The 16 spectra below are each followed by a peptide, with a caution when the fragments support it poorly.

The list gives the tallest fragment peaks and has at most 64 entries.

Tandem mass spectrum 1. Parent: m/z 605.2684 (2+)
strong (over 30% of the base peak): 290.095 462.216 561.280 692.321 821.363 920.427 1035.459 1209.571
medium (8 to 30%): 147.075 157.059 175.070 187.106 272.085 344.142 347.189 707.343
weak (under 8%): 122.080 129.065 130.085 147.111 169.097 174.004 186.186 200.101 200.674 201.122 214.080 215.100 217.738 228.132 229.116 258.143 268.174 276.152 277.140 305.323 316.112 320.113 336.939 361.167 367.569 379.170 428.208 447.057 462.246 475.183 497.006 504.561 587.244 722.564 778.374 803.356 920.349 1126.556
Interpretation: SSDVEMVDAEK
Confidence: 0.99
Formula: C48H80N12O22S; Bonds covered: 9 of 10
Assignments: 130.085 is y1-NH3; 147.075 is a2; 147.111 is y1; 157.059 is b2-H2O; 175.070 is b2; 187.106 is DV-CO internal; 201.122 is VE-CO internal; 215.100 is DV internal; 229.116 is VE internal; 258.143 is y2-H2O; 272.085 is b3-H2O; 276.152 is y2; 290.095 is b3; 316.112 is DAE internal; 344.142 is DVE internal; 347.189 is y3; 462.216 is y4; 475.183 is DVEM internal; 561.280 is y5; 692.321 is y6; 803.356 is y7-H2O; 821.363 is y7; 920.427 is y8; 1035.459 is y9

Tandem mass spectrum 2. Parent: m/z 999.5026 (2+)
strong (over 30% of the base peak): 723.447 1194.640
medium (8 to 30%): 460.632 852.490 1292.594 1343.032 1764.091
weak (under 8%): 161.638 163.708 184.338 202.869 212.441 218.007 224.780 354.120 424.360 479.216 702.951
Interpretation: SM[+15.9949]QQVDVNDIEPPQLIR
Confidence: 0.60
Alternative assignments: other, probability 0.40
Assignments: 723.447 is y6; 852.490 is y7; 1194.640 is y10

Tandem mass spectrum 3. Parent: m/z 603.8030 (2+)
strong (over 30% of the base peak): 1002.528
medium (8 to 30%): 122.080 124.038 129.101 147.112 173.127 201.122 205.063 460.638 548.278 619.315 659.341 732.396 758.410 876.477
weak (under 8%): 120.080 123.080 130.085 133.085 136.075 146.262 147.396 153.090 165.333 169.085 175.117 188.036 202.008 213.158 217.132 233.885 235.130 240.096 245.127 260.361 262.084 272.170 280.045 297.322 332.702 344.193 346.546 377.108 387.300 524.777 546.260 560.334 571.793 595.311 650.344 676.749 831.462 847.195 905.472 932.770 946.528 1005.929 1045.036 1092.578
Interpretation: GM[+15.9949]PFVLNAGER
Confidence: 0.99
Formula: C52H83N15O16S; Bonds covered: 6 of 10
Assignments: 120.080 is imm F; 175.117 is y1; 205.063 is b2; 344.193 is PFV internal; 546.260 is y5; 571.793 is p-CH4SO++; 659.341 is y6; 758.410 is y7; 905.472 is y8; 1002.528 is y9

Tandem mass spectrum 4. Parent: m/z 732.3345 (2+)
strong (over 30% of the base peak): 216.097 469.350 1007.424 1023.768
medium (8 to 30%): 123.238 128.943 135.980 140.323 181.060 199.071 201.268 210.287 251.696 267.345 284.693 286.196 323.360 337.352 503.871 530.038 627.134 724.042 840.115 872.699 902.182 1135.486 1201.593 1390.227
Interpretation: SQLQTANEDTDNK
Confidence: 0.90
Formula: C57H94N18O27; Bonds covered: 3 of 12
Assignments: 199.071 is b2-NH3; 216.097 is b2; 1007.424 is y9; 1135.486 is y10

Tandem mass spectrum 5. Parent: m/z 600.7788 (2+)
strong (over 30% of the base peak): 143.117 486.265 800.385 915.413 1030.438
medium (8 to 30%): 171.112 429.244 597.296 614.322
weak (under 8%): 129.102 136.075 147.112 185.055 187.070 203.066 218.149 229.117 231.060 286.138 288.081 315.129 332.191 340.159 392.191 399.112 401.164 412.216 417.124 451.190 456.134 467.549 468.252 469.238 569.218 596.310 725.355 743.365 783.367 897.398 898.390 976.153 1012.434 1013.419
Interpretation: GIDDGEQGPNAK
Confidence: 0.99
Formula: C48H77N15O21; Bonds covered: 10 of 11
Assignments: 129.102 is y1-H2O; 143.117 is a2; 147.112 is y1; 171.112 is b2; 187.070 is GE internal; 203.066 is DD-CO internal; 218.149 is y2; 229.117 is ID internal; 231.060 is DD internal; 286.138 is b3; 288.081 is DDG internal; 315.129 is GEQ internal; 332.191 is y3; 340.159 is GPNA internal; 401.164 is b4; 412.216 is y4-NH3; 417.124 is DDGE internal; 429.244 is y4; 469.238 is y5-NH3; 486.265 is y5; 569.218 is b6-H2O; 597.296 is y6-NH3; 614.322 is y6; 725.355 is y7-H2O; 743.365 is y7; 800.385 is y8; 897.398 is y9-H2O; 898.390 is y9-NH3; 915.413 is y9; 1012.434 is y10-H2O; 1013.419 is y10-NH3; 1030.438 is y10

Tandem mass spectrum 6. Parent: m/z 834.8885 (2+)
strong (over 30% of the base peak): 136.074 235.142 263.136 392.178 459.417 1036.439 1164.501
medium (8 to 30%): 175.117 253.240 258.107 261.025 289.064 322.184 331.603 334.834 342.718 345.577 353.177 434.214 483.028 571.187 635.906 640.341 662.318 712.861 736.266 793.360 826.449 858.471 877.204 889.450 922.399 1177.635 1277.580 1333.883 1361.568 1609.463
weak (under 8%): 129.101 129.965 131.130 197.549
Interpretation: YVELQNEMEVMQR
Confidence: 0.99
Formula: C70H113N19O24S2; Bonds covered: 9 of 12
Assignments: 136.074 is imm Y; 175.117 is y1; 235.142 is a2; 263.136 is b2; 392.178 is b3; 434.214 is y3; 662.318 is y5; 793.360 is y6; 922.399 is y7; 1036.439 is y8; 1164.501 is y9; 1277.580 is y10

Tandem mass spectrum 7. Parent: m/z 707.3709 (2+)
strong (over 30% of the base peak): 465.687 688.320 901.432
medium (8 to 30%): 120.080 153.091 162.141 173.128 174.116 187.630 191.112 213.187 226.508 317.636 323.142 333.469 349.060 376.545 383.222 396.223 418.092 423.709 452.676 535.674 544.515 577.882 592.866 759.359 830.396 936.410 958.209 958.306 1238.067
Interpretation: TVAAAVAAAPENSNK
Confidence: 0.90
Formula: C59H100N18O22; Bonds covered: 4 of 14
Assignments: 173.128 is a2; 396.223 is b5-H2O; 688.320 is y6; 759.359 is y7; 830.396 is y8; 901.432 is y9

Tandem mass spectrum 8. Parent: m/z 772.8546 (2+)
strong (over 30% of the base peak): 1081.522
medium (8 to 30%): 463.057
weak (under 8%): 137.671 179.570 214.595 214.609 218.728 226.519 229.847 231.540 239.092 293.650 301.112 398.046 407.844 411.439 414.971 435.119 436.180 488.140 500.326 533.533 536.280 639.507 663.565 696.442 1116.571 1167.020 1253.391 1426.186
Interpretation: ADNYPYGIDYPTR
Confidence: 0.90
Formula: C70H97N17O23; Bonds covered: 3 of 12
Assignments: 301.112 is b3; 536.280 is y4; 1081.522 is y9

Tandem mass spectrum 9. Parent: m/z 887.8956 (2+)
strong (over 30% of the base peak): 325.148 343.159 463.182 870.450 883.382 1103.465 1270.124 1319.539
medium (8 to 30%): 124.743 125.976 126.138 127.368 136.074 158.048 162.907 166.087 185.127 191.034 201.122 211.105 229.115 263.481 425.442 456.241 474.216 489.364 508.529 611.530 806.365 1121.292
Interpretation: EVNLSEGYYVM[+15.9949]DPDK
Confidence: 0.90
Formula: C77H115N17O29S; Bonds covered: 6 of 14
Assignments: 136.074 is imm Y; 201.122 is a2; 211.105 is b2-H2O; 229.115 is b2; 325.148 is b3-H2O; 343.159 is b3; 456.241 is b4; 474.216 is y4; 883.382 is y7; 1103.465 is y9; 1319.539 is y11

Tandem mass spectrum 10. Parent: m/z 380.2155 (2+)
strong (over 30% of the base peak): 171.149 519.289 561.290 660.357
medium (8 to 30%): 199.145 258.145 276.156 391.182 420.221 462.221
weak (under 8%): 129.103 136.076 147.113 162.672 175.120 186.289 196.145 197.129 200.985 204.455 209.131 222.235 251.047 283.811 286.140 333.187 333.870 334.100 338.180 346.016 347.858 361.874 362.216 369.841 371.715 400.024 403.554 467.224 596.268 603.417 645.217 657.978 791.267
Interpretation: VVVADEK
Confidence: 0.99
Formula: C33H58N8O12; Bonds covered: 6 of 6
Assignments: 129.103 is y1-H2O; 147.113 is y1; 171.149 is a2; 199.145 is b2; 258.145 is y2-H2O; 276.156 is y2; 286.140 is VAD internal; 391.182 is y3; 462.221 is y4; 561.290 is y5; 660.357 is y6

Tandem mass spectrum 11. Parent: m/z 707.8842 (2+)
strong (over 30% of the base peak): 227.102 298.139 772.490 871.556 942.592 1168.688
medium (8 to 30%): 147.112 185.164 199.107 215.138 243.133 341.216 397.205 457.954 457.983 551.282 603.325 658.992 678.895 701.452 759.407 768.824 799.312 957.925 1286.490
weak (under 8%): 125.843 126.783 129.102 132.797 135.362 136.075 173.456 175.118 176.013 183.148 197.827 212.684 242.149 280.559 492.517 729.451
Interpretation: MDPEAVATLQLVK
Confidence: 0.99
Formula: C62H107N15O20S; Bonds covered: 6 of 12
Assignments: 129.102 is y1-H2O; 147.112 is y1; 199.107 is PE-CO internal; 215.138 is TL internal; 227.102 is PE internal; 242.149 is LQ internal; 298.139 is PEA internal; 341.216 is QLV internal; 397.205 is PEAV internal; 701.452 is y6; 772.490 is y7; 871.556 is y8; 942.592 is y9; 1168.688 is y11

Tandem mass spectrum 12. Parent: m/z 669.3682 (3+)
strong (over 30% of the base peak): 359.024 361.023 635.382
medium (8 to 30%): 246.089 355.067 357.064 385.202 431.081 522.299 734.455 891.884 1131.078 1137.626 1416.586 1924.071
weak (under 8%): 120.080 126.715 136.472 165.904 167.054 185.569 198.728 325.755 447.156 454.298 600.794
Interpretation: GMGAPLATVAAFNAVLFTVR
Confidence: 0.90
Formula: C92H148N24O24S; Bonds covered: 5 of 19
Assignments: 120.080 is imm F; 246.089 is b3; 522.299 is y4; 635.382 is y5; 734.455 is y6; 1137.626 is y10

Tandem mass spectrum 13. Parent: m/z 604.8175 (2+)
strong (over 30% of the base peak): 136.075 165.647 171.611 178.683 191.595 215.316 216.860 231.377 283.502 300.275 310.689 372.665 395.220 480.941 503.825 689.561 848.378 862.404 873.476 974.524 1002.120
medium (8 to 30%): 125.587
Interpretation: SFTGGLEQTIR
Confidence: 0.60
Alternative assignments: other, probability 0.40
Assignments: 873.476 is y8; 974.524 is y9

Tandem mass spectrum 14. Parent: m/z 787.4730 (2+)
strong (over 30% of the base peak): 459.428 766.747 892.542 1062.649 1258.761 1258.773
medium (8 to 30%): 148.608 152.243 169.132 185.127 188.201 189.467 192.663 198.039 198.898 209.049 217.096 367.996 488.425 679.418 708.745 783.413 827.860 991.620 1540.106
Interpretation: ALMPVAVYSIGVLLK
Confidence: 0.90
Formula: C75H128N16O18S; Bonds covered: 5 of 14
Assignments: 185.127 is b2; 892.542 is y8; 991.620 is y9; 1062.649 is y10; 1258.773 is y12

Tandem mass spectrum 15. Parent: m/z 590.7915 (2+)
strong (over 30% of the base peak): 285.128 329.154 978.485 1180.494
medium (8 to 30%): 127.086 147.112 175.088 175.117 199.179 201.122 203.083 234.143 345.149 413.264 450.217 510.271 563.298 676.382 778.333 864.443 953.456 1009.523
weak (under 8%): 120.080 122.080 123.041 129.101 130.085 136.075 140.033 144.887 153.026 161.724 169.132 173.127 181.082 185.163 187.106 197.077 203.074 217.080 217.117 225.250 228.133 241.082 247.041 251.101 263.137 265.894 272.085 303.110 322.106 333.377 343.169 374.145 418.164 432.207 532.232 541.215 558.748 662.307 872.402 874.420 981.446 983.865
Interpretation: AMNGMLLSESK
Confidence: 0.99
Formula: C48H85N13O17S2; Bonds covered: 8 of 10
Assignments: 129.101 is y1-H2O; 130.085 is y1-NH3; 147.112 is y1; 175.088 is a2; 203.083 is b2; 217.117 is y2-NH3; 234.143 is y2; 303.110 is MNG internal; 374.145 is b4; 432.207 is y4-H2O; 450.217 is y4; 563.298 is y5; 676.382 is y6; 864.443 is y8; 978.485 is y9

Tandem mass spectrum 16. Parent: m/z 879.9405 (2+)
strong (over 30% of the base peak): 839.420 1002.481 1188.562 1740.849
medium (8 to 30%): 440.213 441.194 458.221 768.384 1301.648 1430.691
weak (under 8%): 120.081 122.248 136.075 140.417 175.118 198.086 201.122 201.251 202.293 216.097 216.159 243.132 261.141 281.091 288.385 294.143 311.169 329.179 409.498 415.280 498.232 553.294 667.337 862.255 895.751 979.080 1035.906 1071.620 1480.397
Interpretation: QSIEIWYATSEYLR
Confidence: 0.99
Formula: C81H119N19O25; Bonds covered: 9 of 13
Assignments: 136.075 is imm Y; 175.118 is y1; 198.086 is b2-H2O; 201.122 is SI internal; 216.097 is b2; 243.132 is IE internal; 311.169 is b3-H2O; 329.179 is b3; 440.213 is b4-H2O; 441.194 is b4-NH3; 458.221 is b4; 553.294 is b5-H2O; 667.337 is y5; 768.384 is y6; 839.420 is y7; 1002.481 is y8; 1188.562 is y9; 1301.648 is y10; 1430.691 is y11

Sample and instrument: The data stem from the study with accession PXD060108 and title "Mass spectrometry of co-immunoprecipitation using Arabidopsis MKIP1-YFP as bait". The analysed material came from Arabidopsis thaliana. The proteins were cleaved with trypsin. These spectra were measured on Q Exactive. Charge deconvolution was applied to those fragments whose charge was readable.